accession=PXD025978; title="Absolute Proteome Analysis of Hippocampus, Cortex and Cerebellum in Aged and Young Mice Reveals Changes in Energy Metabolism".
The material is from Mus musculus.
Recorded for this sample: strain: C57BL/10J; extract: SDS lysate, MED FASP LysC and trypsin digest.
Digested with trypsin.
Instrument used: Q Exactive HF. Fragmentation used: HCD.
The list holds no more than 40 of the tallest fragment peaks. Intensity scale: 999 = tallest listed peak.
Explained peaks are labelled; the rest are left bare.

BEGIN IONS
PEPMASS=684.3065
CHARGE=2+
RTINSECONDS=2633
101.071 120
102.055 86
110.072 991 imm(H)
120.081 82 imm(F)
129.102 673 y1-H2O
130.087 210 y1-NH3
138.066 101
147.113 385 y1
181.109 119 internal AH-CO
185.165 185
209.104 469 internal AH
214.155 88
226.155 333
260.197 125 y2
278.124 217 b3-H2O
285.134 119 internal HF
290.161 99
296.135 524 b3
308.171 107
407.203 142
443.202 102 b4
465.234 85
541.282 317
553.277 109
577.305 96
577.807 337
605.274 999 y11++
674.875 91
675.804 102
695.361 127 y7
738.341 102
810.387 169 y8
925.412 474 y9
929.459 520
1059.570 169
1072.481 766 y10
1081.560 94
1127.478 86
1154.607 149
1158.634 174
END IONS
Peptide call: SAHFDDSSSSSLK, near certain, 99%
Modified residues: none
Chemical formula: C56H86N16O24
Monoisotopic mass: 1366.6001 Da
Precursor error: -1.2 ppm
Share of listed intensity explained: 64%
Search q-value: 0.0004
Source protein: Core histone macro-H2A.2 (Macroh2a2, Q8CCK0)
Neutral mass: 1366.598 Da
Residues the ladder does not order: S1-A2